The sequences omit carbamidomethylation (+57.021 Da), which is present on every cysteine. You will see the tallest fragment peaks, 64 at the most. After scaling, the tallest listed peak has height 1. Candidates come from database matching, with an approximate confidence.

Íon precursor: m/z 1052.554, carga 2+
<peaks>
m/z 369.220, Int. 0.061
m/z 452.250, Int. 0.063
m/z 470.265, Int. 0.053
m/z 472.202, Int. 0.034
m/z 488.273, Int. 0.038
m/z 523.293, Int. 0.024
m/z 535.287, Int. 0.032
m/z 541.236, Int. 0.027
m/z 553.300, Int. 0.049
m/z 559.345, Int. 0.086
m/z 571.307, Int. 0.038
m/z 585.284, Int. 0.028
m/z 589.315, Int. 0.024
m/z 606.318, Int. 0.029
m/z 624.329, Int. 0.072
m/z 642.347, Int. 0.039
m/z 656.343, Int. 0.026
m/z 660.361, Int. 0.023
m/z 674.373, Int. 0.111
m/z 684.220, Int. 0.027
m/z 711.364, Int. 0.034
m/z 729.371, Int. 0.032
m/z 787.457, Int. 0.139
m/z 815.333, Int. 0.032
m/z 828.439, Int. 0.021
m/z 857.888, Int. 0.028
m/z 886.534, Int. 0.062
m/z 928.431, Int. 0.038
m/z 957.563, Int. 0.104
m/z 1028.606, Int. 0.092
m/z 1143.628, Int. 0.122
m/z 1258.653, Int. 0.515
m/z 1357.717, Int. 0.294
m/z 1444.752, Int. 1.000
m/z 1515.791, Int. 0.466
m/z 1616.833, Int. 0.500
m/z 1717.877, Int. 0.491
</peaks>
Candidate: ATTLTTASVDDAAVIDDLIAK, 99%
Modified residues: none | Monoisotopic mass: 2103.0947 Da | Matched intensity: 88% | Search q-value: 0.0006 | Stretches of unproven order: A1-L4, D17-K21
Assigned peaks:
m/z 559.345: y(5)
m/z 674.373: y(6)
m/z 787.457: y(7)
m/z 886.534: y(8)
m/z 957.563: y(9)
m/z 1028.606: y(10)
m/z 1143.628: y(11)
m/z 1258.653: y(12)
m/z 1357.717: y(13)
m/z 1444.752: y(14)
m/z 1515.791: y(15)
m/z 1616.833: y(16)
m/z 1717.877: y(17)
m/z 488.273: b(5)
m/z 589.315: b(6)
m/z 660.361: b(7)
m/z 470.265: b(5)-H2O
m/z 571.307: b(6)-H2O
m/z 642.347: b(7)-H2O
m/z 729.371: b(8)-H2O
m/z 828.439: b(9)-H2O

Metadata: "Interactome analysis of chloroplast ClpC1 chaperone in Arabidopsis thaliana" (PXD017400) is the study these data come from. Origin (species): Arabidopsis thaliana. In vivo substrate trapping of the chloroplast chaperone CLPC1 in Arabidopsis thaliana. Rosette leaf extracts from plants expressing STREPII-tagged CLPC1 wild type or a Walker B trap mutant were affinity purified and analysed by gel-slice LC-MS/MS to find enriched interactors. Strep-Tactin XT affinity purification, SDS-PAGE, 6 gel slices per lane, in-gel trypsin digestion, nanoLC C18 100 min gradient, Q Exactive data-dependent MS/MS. Conditions of this sample: material: rosette leaf, StrepTactin affinity eluate. Enzyme: trypsin. Tandem mass spectra were obtained on Q Exactive.